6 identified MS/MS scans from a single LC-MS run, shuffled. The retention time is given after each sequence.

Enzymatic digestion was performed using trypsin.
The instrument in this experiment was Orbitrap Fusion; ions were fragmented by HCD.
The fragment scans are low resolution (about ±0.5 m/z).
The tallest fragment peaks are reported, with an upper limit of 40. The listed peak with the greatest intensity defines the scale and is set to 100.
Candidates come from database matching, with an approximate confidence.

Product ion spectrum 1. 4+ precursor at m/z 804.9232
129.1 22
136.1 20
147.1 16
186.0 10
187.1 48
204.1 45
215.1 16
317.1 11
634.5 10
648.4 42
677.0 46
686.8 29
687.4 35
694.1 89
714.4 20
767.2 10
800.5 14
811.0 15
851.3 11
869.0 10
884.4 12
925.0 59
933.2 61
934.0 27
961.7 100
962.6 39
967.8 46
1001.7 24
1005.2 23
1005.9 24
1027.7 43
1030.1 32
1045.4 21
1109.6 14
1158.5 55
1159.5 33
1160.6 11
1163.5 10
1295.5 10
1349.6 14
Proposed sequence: TIDDPRFSIIHGPFSALGEYVAERDLIGK
Probability correct: 99%
Other candidates: none in contention
Matched peaks: 147.1 (y1 +K), 204.1 (y2 +G), 317.1 (y3 +I), 1163.5 (y10), 1349.6 (y12 +GE), 811.0 (y15^2 +SAL), 933.2 (y17^2 +PF), 961.7 (y18^2 +G), 1030.1 (y19^2 +H), 687.4 (y19^3), 925.0 (y25^3), 1001.7 (y27^3 +DD), 215.1 (b2 +TI), 1045.4 (b9), 1295.5 (b11 +IH), 648.4 (b11^2), 677.0 (b12^2 +G), 1027.7 (b19^2), 967.8 (b26^3), 1005.2 (b27^3 +I), 129.1 (y1-18), 186.0 (y2-18), 869.0 (b16-18^2), 187.1 (a2), 884.4 (y16^2 or y8-17), 1158.5 (b10 or b21^2), 800.5 (prec-18^4), 136.1 (Y immonium)
Retention time: 89.4 min

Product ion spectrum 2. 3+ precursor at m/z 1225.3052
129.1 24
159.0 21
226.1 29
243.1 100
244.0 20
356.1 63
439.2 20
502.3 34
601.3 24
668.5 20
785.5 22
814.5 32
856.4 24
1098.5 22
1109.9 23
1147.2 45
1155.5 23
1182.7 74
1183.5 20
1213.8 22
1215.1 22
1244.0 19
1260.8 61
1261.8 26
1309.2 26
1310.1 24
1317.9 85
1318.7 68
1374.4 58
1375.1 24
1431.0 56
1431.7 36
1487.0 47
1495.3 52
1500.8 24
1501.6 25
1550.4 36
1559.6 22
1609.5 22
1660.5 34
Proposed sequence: NQLTTQQLINGVAGTDFMLKGETDELAALVAQQR
Probability correct: 99%
Other candidates: none in contention
Matched peaks: 502.3 (y4), 601.3 (y5 +V), 785.5 (y7 +AL), 856.4 (y8 +A), 1098.5 (y10 +EL), 1213.8 (y11 +D), 1500.8 (y14 +GET), 1147.2 (y21^2), 1182.7 (y22^2 +A), 1260.8 (y24^2 +GV), 1317.9 (y25^2 +N), 1374.4 (y26^2 +I), 1431.0 (y27^2 +L), 1495.3 (y28^2 +Q), 1609.5 (y30^2 +TQ), 243.1 (b2 +NQ), 356.1 (b3 +L), 814.5 (b7), 226.1 (b2-17), 439.2 (b4-18), 1309.2 (y25-17^2 or y25-18^2), 1501.6 (y14 isotope)
Retention time: 108.4 min

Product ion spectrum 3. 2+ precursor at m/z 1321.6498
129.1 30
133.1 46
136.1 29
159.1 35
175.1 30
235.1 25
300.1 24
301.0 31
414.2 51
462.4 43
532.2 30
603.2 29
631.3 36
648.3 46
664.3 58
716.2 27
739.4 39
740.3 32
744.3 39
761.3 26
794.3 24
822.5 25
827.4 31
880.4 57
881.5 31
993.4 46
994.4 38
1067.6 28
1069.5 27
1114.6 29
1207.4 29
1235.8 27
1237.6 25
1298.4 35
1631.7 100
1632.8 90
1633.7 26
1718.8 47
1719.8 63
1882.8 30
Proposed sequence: AYLNWLYSPQAQTIITDYYYR
Probability correct: 99%
Other candidates: none in contention
Matched peaks: 175.1 (y1 +R), 664.3 (y4 +YYY), 880.4 (y6 +TD), 993.4 (y7 +I), 1207.4 (y9 +TI), 1631.7 (y13), 1718.8 (y14 +S), 235.1 (b2 +AY), 462.4 (b4 +LN), 648.3 (b5 +W), 761.3 (b6 +L), 631.3 (b5-17), 744.3 (b6-17), 136.1 (Y immonium), 159.1 (W immonium), 881.5 (y6 isotope), 1632.8 (y13 isotope)
Retention time: 106.5 min

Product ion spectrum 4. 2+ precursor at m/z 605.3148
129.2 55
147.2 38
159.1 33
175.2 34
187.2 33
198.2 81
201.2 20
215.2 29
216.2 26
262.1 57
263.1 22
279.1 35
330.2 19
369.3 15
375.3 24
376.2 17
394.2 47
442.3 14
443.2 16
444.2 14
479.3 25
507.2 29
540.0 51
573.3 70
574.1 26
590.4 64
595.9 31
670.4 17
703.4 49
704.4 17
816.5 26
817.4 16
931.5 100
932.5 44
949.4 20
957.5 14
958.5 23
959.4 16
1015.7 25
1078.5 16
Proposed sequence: MM(ox)DLISKIDK
Probability correct: 90%
Other candidates: M(ox)MDLISKIDK, 10%
Matched peaks for the first candidate: 147.2 (y1 +K), 262.1 (y2 +D), 375.3 (y3 +I), 590.4 (y5 +SK), 703.4 (y6 +I), 816.5 (y7 +L), 931.5 (y8 +D), 1078.5 (y9 +M(ox)), 540.0 (y9^2), 279.1 (b2 +MM(ox)), 394.2 (b3 +D), 507.2 (b4 +L), 129.2 (y1-18), 479.3 (a4), 704.4 (y6 isotope), 932.5 (y8 isotope)
Retention time: 29.9 min

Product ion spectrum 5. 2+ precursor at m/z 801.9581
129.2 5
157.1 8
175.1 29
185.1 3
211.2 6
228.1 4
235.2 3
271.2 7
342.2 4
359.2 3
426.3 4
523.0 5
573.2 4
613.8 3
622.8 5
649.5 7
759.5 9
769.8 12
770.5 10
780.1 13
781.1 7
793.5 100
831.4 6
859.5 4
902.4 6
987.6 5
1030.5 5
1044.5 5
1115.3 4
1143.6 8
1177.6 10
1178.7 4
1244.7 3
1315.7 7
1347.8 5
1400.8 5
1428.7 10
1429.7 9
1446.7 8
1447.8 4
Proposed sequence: RVAVFQASQGVTALR
Probability correct: 99%
Other candidates: none in contention
Matched peaks: 175.1 (y1 +R), 359.2 (y3 +AL), 902.4 (y9), 1030.5 (y10 +Q), 1177.6 (y11 +F), 1347.8 (y13 +AV), 1446.7 (y14 +V), 426.3 (b4), 573.2 (b5 +F), 859.5 (b8 +QAS), 987.6 (b9 +Q), 1044.5 (b10 +G), 1143.6 (b11 +V), 1244.7 (b12 +T), 622.8 (b12^2), 1315.7 (b13 +A), 1428.7 (b14 +L), 157.1 (y1-18), 271.2 (y2-17), 342.2 (y3-17), 129.2 (a1), 228.1 (a2), 1400.8 (a14), 1178.7 (y11 isotope), 1429.7 (b14 isotope), 1447.8 (y14 isotope)
Retention time: 34.2 min

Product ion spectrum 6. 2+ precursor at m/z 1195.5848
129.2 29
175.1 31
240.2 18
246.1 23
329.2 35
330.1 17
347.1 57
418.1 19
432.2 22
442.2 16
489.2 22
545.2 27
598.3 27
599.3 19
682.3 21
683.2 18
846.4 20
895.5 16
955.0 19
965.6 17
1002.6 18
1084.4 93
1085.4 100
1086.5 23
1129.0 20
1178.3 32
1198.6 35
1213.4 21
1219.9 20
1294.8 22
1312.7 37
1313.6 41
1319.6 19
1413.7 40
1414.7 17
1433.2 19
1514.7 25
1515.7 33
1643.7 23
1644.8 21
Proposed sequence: MNTISSLETTDLPAAYHIEQR
Probability correct: 99%
Other candidates: none in contention
Matched peaks: 175.1 (y1 +R), 432.2 (y3 +EQ), 545.2 (y4 +I), 682.3 (y5 +H), 1084.4 (y9), 1312.7 (y11 +DL), 1413.7 (y12 +T), 1514.7 (y13 +T), 1643.7 (y14 +E), 246.1 (b2 +MN), 347.1 (b3 +T), 329.2 (b3-18), 442.2 (b4-18), 1414.7 (y12 isotope), 1644.8 (y14 isotope)
Retention time: 61.4 min